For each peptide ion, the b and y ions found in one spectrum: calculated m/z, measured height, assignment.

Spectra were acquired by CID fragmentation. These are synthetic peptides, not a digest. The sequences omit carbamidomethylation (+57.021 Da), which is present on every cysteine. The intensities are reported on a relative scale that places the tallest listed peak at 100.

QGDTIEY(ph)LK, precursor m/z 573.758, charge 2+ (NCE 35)
260.197	13	y2
301.114	2	b3
373.180	2	y5++
402.162	2	b4
423.704	4	y6++
481.218	8	y7++
503.227	37	y3
509.728	2	y8++
515.246	4	b5
632.269	100	y4
644.289	2	b6
745.353	30	y5
846.401	8	y6
887.318	4	b7
961.428	4	y7
1000.402	3	b8
1018.449	3	y8

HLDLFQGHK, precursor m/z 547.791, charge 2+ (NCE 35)
240.134	2	b4++
251.150	44	b2
284.172	2	y2
341.193	4	y3
366.177	11	b3
469.252	4	y4
474.738	16	b8++
479.261	15	b4
616.320	12	y5
626.330	6	b5
729.404	21	y6
754.388	10	b6
811.410	12	b7
844.431	100	y7
948.469	13	b8
957.515	26	y8

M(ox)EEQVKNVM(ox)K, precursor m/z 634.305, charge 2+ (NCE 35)
277.085	29	b2
294.148	29	y2
406.128	43	b3
487.734	29	b8++
496.266	43	y8++
507.260	100	y4
534.186	57	b4
560.787	14	y9++
561.252	29	b9++
734.423	29	y6
862.482	43	y7
974.461	57	b8
991.524	29	y8
1121.497	29	b9

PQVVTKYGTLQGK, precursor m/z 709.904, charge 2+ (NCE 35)
226.119	34	b2
325.187	44	b3
327.203	3	b6++
332.193	7	y3
408.734	2	b7++
424.255	25	b4
445.277	8	y4
498.280	5	y9++
525.303	15	b5
544.311	2	b10++
546.325	7	y5
597.348	25	y11++
603.346	34	y6
608.340	7	b11++
636.851	7	b12++
653.398	20	b6
661.377	30	y12++
766.409	77	y7
816.461	15	b7
873.483	5	b8
894.504	39	y8
974.531	7	b9
995.552	100	y9
1087.615	13	b10
1094.620	80	y10
1193.689	75	y11
1215.673	21	b11
1272.695	3	b12

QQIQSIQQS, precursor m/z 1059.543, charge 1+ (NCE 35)
362.167	11	y3
370.208	16	b3
475.251	5	y4
498.267	20	b4
562.283	12	y5
585.299	23	b5
690.342	44	y6
698.383	77	b6
803.426	48	y7
826.442	52	b7
931.484	4	y8
954.500	100	b8

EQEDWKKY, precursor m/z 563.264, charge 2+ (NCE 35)
182.081	25	y1
310.176	25	y2
438.271	12	y3
472.727	100	b7++
498.743	25	y7++
624.350	50	y4
739.377	25	y5
868.420	25	y6
944.447	50	b7

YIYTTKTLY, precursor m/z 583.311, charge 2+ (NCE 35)
182.081	8	y1
277.155	32	b2
295.165	3	y2
396.213	1	y3
436.232	2	b7++
440.218	8	b3
445.237	4	y7++
492.774	4	b8++
501.779	4	y8++
524.308	7	y4
541.266	5	b4
625.356	10	y5
642.313	3	b5
726.403	15	y6
770.408	2	b6
871.456	9	b7
889.467	100	y7
984.540	32	b8

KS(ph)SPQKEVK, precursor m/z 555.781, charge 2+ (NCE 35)
240.596	8	b4++
246.181	50	y2
252.163	2	y4++
296.101	2	b2
304.626	7	b5++
316.192	1	y5++
364.719	10	y6++
368.673	4	b6++
375.224	18	y3
383.133	8	b3
408.235	13	y7++
433.194	28	b7++
482.729	41	b8++
491.734	100	y8++
503.319	29	y4
608.244	14	b5
631.377	4	y5
728.430	72	y6
736.339	15	b6
815.462	20	y7
865.382	27	b7
964.450	46	b8
982.461	27	y8

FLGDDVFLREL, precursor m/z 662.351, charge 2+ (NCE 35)
261.160	21	b2
318.181	3	b3
417.246	48	y3
433.208	13	b4
530.330	38	y4
532.275	9	y9++
548.235	12	b5
588.817	10	y10++
596.803	43	b10++
647.304	21	b6
677.398	56	y5
776.466	20	y6
794.372	8	b7
891.493	20	y7
907.456	14	b8
1006.520	7	y8
1063.557	100	b9
1176.626	1	y10
1192.600	3	b10